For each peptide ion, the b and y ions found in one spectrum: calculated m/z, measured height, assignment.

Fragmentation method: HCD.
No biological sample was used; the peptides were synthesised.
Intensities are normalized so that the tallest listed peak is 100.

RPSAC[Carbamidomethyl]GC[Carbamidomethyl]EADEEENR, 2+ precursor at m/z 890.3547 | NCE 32
175.12;23 = y1 | 254.16;26 = b2 | 289.16;69 = y2 | 418.20;23 = y3 | 547.25;34 = y4 | 552.71;4 = b10++ |
572.26;4 = b5 | 676.29;97 = y5 | 789.31;5 = b7 | 812.30;6 = y14++ | 862.35;27 = y7 | 918.36;28 = b8 |
989.39;14 = b9 | 1104.42;100 = b10 | 1233.46;23 = b11 | 1362.50;25 = b12 | 1491.55;22 = b13 | 1526.55;6 = y13 |
1605.59;5 = b14 | 1623.60;12 = y14

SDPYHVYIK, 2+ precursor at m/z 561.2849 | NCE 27
147.11;6 = y1 | 203.07;8 = b2 | 260.20;2 = y2 | 300.12;2 = b3 | 330.20;1 = y5++ | 411.73;1 = y6++ |
423.26;3 = y3 | 431.69;1 = b7++ | 460.26;100 = y7++ | 463.18;1 = b4 | 488.23;1 = b8++ | 517.77;5 = y8++ |
522.33;3 = y4 | 600.24;2 = b5 | 659.39;8 = y5 | 699.31;2 = b6 | 822.45;4 = y6 | 862.37;3 = b7 |
919.50;14 = y7 | 975.46;4 = b8

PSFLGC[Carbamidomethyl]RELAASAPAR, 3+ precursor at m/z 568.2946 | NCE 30
172.11;1 = y3++ | 175.12;5 = y1 | 185.09;15 = b2 | 332.16;11 = b3 | 343.21;6 = y3 | 414.25;3 = y4 |
445.24;4 = b4 | 474.22;7 = b8++ | 501.28;12 = y5 | 521.29;1 = y10++ | 530.77;5 = b9++ | 566.28;5 = b10++ |
572.32;9 = y6 | 601.31;7 = y11++ | 601.80;4 = b11++ | 629.82;61 = y12++ | 643.35;11 = y7 | 686.36;42 = y13++ |
756.44;3 = y8 | 759.90;73 = y14++ | 764.88;1 = b15++ | 803.41;100 = y15++ | 885.48;1 = y9 | 947.44;2 = b8

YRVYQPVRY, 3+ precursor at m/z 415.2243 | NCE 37
182.08;9 = y1 | 267.66;8 = y4++ | 320.17;56 = b2 | 338.18;13 = y2 | 419.24;37 = b3 | 437.25;20 = y3 |
534.30;100 = y4 | 540.80;1 = y8++ | 582.30;30 = b4 | 662.36;2 = y5 | 710.36;4 = b5

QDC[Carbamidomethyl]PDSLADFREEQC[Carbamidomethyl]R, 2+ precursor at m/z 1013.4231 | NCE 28
175.12;2 = y1 | 404.12;2 = b3 | 463.21;4 = y3 | 592.25;4 = y4 | 616.20;1 = b5 | 705.83;53 = y11++ |
721.29;2 = y5 | 811.86;5 = y13++ | 891.88;100 = y14++ | 1002.38;10 = b9 | 1024.46;26 = y7 | 1410.64;1 = y11

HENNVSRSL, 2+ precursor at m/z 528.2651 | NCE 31
110.07;88 = imm H | 219.13;5 = y2 | 267.11;50 = b2 | 375.24;4 = y3 | 381.15;4 = b3 | 419.20;9 = b7++ |
462.27;17 = y4 | 462.72;6 = b8++ | 495.19;4 = b4 | 561.34;8 = y5 | 594.26;6 = b5 | 675.38;18 = y6 |
789.42;99 = y7 | 918.46;100 = y8

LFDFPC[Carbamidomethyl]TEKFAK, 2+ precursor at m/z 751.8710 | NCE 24
147.11;7 = y1 | 218.15;5 = y2 | 261.16;19 = b2 | 365.22;4 = y3 | 376.19;61 = b3 | 442.22;1 = y7++ |
490.75;18 = y8++ | 493.31;6 = y4 | 523.26;10 = b4 | 564.28;40 = y9++ | 620.31;2 = b5 | 621.79;31 = y10++ |
643.30;1 = b10++ | 678.82;2 = b11++ | 695.33;25 = y11++ | 723.40;3 = y6 | 780.34;1 = b6 | 883.43;7 = y7 |
980.49;100 = y8 | 1010.43;2 = b8 | 1127.56;14 = y9 | 1138.52;2 = b9 | 1242.58;26 = y10 | 1285.59;3 = b10 |
1356.63;6 = b11 | 1389.65;1 = y11

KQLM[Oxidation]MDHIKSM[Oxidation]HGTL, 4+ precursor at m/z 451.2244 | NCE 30
132.10;100 = y1 | 233.15;12 = y2 | 257.16;4 = b2 | 259.14;4 = b4++ | 347.18;3 = y9+++ | 370.24;14 = b3 |
395.20;3 = y7++ | 429.21;1 = y11+++ | 451.74;41 = y8++ | 504.91;8 = b12+++ | 507.25;7 = b8++ | 515.91;12 = y13+++ |
517.28;5 = b4 | 520.27;10 = y9++ | 523.92;36 = b13+++ | 557.60;67 = b14+++ | 558.60;11 = y14+++ | 577.78;7 = y10++ |
643.30;9 = y11++ | 648.32;4 = b5 | 661.30;3 = y6 | 716.82;3 = y12++ | 763.35;10 = b6 | 789.39;3 = y7 |
900.41;3 = b7